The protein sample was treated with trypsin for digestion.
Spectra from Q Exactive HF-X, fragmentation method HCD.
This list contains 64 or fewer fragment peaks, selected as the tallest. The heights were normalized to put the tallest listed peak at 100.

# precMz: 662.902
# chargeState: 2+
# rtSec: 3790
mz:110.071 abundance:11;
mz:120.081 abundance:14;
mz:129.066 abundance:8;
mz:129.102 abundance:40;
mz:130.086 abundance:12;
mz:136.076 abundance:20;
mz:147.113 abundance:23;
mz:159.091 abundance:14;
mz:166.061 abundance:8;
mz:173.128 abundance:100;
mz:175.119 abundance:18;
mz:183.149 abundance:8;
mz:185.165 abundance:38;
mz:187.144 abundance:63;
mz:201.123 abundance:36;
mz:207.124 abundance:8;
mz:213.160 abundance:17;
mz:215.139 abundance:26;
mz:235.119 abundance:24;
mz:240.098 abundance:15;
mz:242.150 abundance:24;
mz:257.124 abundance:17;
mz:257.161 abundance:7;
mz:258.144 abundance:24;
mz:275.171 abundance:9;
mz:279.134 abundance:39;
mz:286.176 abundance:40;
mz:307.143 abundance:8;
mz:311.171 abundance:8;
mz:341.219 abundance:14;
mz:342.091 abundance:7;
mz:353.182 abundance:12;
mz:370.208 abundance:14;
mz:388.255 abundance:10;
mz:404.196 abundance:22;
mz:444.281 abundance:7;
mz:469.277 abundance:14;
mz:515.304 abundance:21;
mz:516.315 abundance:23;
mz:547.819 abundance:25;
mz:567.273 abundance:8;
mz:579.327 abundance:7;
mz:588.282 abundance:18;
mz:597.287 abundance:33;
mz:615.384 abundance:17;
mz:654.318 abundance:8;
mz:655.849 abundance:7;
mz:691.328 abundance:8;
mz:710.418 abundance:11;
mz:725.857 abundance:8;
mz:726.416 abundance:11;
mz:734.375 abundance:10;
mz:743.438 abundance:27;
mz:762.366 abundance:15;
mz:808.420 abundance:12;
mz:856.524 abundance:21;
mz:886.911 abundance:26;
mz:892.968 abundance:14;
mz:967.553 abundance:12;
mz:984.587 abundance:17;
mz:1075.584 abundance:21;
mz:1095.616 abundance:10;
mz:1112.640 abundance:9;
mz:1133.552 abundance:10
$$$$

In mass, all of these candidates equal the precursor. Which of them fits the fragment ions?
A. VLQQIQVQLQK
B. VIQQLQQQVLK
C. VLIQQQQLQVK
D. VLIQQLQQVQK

Candidate A: VLQQIQVQLQK. The matched b and y ions number 13 for A, 10 for B, 6 for C and 5 for D.

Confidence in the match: near certain
What each peak is: 147.113 = y1; 275.171 = y2; 388.255 = y3; 516.315 = y4; 615.384 = y5; 743.438 = y6; 856.524 = y7; 984.587 = y8; 1112.640 = y9; 213.160 = b2; 341.219 = b3; 469.277 = b4; 710.418 = b6; 129.102 = y1-H2O; 130.086 = y1-NH3; 257.161 = y2-H2O; 258.144 = y2-NH3; 726.416 = y6-NH3; 967.553 = y8-NH3; 1095.616 = y9-NH3; 185.165 = a2; 370.208 = internal-LQQ